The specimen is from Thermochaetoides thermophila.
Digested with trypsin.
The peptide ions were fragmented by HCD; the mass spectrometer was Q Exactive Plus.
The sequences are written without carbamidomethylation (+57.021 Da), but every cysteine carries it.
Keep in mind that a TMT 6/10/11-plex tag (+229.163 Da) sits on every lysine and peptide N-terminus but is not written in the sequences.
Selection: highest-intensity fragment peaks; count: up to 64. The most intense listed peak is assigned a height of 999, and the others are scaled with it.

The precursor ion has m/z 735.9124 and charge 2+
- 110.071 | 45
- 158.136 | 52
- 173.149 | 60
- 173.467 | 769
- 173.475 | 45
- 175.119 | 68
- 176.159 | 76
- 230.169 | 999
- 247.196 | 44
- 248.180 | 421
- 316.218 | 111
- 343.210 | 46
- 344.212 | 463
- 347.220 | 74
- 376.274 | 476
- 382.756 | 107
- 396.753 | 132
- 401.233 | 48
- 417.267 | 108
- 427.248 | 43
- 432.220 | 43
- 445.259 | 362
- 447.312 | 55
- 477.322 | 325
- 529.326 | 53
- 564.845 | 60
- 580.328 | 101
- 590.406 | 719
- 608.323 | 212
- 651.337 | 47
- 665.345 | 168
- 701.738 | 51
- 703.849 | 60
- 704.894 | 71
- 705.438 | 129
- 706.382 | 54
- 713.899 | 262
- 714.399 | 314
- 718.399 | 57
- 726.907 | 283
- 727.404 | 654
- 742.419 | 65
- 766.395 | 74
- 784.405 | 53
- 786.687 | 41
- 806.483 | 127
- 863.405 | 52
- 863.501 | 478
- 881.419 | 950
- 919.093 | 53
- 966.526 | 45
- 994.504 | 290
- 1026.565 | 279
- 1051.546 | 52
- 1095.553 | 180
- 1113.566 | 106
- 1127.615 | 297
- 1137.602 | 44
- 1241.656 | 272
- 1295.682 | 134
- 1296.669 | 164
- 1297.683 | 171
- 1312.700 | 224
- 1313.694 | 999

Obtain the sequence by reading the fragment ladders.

In neutral form, the 2+ precursor at m/z 735.9124 has a mass of 1469.810 Da.

Reading from the C-terminal end, the y series starts at water plus a proton (19.018):
y1 376.274: +357.256 = K(+229.16)
y2 477.322: +101.048 = T
y3 590.406: +113.084 = L/I
y4 705.438: +115.032 = D
y5 806.483: +101.045 = T
y6 863.501: +57.018 = G
y7 1026.565: +163.064 = Y
y8 1127.615: +101.050 = T
Beyond the last y ion, up to the whole peptide (MH+): 343.20 = N with the terminal +229.16

The b ions, taken from the N-terminus, build up from a proton (1.007):
b1 344.212: +343.205 = N with the terminal +229.16
b2 445.259: +101.047 = T
b3 608.323: +163.064 = Y
b4 665.345: +57.022 = G
b5 766.395: +101.050 = T
b6 881.419: +115.024 = D
b7 994.504: +113.085 = L/I
b8 1095.553: +101.049 = T
The gap from the last b ion to the whole peptide (MH+, less water) is 357.25, which corresponds to K(+229.16)

The sequence assigned to this spectrum is NTYGTDITK, and its computed mass is 1469.813 Da. The mass differences alone cannot distinguish L from I.

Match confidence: 99%
Fragment ions: whole tag 230.169; a1 316.218; b1 344.212; y1 376.274; a2 417.267; b2-H2O 427.248; b2 445.259; y2 477.322; a3 580.328; y3 590.406; b3 608.323; b4 665.345; y4 705.438; precursor-H2O(2+) 726.907; precursor-NH3(2+) 727.404; b5 766.395; y5 806.483; b6-H2O 863.405; y6 863.501; b6 881.419; b7 994.504; y7 1026.565; b8 1095.553; y8 1127.615